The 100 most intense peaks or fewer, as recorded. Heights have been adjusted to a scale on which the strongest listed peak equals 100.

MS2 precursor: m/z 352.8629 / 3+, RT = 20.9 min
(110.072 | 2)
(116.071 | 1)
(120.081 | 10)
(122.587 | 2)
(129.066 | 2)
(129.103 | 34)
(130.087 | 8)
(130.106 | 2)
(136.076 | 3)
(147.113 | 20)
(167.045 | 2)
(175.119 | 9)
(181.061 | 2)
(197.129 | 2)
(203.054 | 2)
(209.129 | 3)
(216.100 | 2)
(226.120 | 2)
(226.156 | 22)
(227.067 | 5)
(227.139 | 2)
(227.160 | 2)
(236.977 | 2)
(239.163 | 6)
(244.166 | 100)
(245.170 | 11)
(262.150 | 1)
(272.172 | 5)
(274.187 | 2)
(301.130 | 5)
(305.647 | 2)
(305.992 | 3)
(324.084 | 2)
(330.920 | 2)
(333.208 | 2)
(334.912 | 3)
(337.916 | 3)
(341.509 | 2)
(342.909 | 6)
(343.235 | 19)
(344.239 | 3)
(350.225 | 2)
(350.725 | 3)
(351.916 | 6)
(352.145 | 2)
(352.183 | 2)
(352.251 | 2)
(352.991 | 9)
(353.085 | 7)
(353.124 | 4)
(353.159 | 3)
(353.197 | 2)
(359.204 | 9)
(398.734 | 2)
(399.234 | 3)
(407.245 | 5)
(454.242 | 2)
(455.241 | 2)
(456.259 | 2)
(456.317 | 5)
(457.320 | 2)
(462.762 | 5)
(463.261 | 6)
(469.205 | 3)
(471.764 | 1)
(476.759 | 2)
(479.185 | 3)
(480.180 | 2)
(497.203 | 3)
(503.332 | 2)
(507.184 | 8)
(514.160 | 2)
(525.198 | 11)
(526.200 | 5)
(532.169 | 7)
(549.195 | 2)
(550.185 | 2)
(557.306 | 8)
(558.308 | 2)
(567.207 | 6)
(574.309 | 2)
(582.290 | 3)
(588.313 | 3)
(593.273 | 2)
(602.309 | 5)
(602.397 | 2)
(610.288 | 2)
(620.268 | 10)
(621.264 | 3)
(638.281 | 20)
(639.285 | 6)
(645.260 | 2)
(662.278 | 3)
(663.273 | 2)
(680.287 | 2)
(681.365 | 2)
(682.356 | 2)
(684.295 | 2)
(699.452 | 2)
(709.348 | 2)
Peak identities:
  147.113 y1+
  244.166 y2+
  122.587 y2++
  343.235 y3+
  456.317 y4+
  699.452 y6+
  350.225 y6++
  407.245 y7++
  471.764 y8++
  301.130 b5++
  129.103 y1-H2O+
  130.087 y1-NH3+
  226.156 y2-H2O+
  227.139 y2-NH3+
  398.734 y7-NH3++
  462.762 y8-H2O++
  463.261 y8-NH3++
  227.067 b2-NH3+
  216.100 a2+
  197.129 int VP
  130.106 y1-H2O+ iso1
  227.160 y2-H2O+ iso1
  245.170 y2+ iso1
  344.239 y3+ iso1
  457.320 y4+ iso1
Putative IDs: {"NENDKIVPK": "99%"}
PTMs: none; Formula: C45H77N13O16; Explained intensity: 50%; Protein match: DCC-interacting protein 13-beta (APPL2, Q8NEU8); Organism: Homo sapiens

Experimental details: The sample analysed here came from Homo sapiens. For these spectra the fragmentation method was HCD.